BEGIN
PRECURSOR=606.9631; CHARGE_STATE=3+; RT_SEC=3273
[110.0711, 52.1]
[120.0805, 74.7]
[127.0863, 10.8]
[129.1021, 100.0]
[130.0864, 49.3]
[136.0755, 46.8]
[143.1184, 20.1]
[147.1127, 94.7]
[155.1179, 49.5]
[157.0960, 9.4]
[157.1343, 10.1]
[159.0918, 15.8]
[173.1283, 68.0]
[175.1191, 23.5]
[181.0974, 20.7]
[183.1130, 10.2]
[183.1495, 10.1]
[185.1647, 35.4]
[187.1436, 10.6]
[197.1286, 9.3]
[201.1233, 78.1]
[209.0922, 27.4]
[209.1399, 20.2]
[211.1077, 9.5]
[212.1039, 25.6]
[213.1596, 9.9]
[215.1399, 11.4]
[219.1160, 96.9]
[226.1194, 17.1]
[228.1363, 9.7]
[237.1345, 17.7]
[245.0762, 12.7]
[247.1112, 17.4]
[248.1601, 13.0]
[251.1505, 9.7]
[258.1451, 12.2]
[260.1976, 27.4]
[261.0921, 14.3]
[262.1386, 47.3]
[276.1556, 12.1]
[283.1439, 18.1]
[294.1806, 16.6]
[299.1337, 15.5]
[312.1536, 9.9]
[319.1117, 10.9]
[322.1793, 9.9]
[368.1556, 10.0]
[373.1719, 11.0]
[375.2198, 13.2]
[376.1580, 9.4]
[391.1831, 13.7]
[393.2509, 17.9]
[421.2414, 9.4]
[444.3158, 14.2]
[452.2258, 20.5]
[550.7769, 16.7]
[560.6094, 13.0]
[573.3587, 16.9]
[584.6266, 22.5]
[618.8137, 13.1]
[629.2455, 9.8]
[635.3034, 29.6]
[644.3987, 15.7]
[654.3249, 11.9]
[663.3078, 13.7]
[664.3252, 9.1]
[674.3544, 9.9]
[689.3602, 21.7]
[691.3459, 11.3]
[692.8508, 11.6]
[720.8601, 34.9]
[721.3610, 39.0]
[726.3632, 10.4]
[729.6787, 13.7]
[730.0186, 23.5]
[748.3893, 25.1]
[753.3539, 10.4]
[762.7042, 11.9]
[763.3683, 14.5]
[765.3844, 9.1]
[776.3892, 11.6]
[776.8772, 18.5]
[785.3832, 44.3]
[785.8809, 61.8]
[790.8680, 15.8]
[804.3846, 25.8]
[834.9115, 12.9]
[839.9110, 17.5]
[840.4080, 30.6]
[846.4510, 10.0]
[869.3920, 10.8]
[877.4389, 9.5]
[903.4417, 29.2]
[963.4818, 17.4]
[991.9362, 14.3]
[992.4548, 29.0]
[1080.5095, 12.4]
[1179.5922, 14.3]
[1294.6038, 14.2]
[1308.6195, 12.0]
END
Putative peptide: SLLPNSSQDELMEVEK (0.99)
Modifications: none
Theoretical neutral mass: 1817.8717 Da
Precursor mass error: -2.3 ppm
Share of listed intensity explained: 26%
Backbone bonds with an ion: 10 of 15
Species: Mus musculus
Observed mass: 1817.867 Da
Residues the ladder does not order: S1-L2, P4-N5, S6-Q8, M12-E13
Annotation:
129.1021 → y1-H2O
130.0864 → y1-NH3
147.1127 → y1
173.1283 → a2
183.1130 → b2-H2O
201.1233 → b2
258.1451 → y2-H2O
276.1556 → y2
299.1337 → internal PNS
375.2198 → y3
393.2509 → b4-H2O
635.3034 → y5
748.3893 → y6
753.3539 → y13++
877.4389 → y7
992.4548 → y8
1294.6038 → y11

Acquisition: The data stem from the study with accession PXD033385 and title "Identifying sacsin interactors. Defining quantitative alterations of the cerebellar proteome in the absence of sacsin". The study covers Homo sapiens and Mus musculus. Conditions of this sample: strain: C57BL/6; material: cerebellum; genotype: Sacs knockout; extract: whole tissue lysate (8 M urea); method: Orbitrap Exploris 480. Digested with trypsin. Fragmentation = HCD.